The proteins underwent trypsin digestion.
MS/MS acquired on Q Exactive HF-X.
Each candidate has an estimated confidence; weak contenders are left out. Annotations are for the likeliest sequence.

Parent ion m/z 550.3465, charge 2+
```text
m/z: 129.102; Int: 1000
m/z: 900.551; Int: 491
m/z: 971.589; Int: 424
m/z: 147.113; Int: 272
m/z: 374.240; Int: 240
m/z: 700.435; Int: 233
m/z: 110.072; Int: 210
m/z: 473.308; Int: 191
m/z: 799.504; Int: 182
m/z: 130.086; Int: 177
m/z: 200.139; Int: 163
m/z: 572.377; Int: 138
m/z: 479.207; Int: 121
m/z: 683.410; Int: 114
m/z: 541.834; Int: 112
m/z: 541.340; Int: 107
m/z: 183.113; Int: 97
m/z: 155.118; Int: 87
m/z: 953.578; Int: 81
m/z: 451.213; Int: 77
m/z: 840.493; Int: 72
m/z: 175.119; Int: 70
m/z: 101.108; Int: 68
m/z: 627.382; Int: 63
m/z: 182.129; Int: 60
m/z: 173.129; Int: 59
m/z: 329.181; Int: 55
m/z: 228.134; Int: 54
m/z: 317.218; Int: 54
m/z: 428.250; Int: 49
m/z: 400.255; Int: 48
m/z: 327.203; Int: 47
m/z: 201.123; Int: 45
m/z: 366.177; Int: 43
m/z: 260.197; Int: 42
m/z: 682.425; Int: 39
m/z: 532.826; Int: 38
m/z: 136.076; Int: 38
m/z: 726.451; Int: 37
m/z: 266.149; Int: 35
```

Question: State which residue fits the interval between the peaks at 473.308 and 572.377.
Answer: They sit 99.069 apart, and that matches valine (V) (residue mass 99.068).

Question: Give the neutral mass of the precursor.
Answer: 1098.678 Da, obtained as 2 × (m/z − 1.00728).

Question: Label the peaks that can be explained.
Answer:
- y1, 147.113
- y2, 260.197
- y3, 317.218
- y4, 374.240
- y5, 473.308
- y6, 572.377
- y7, 700.435
- y8, 799.504
- y9, 900.551
- y10, 971.589
- b2, 200.139
- b4, 400.255
- b6, 627.382
- b7, 726.451
- b9, 840.493
- b10, 953.578
- y1-H2O, 129.102
- y1-NH3, 130.086
- y7-NH3, 683.410
- b2-H2O, 182.129
- b2-NH3, 183.113
- a1, 101.108
- parent-H2O 2+, 541.340
- parent-NH3 2+, 541.834
- TV-CO internal, 173.129
- TV internal, 201.123
- VQ internal, 228.134
- VQV internal, 327.203
- TVQ internal, 329.181
- TVQV internal, 428.250

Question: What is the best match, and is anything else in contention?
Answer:
* KATVQVVGGLK [99%]

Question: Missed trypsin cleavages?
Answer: After K1; 1 in total.

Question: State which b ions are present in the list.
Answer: b2, b4, b6, b7, b9 and b10.

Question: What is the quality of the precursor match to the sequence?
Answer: The computed m/z is 550.3453; the error is therefore +2.1 ppm.

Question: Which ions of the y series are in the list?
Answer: y1, y2, y3, y4, y5, y6, y7, y8, y9 and y10.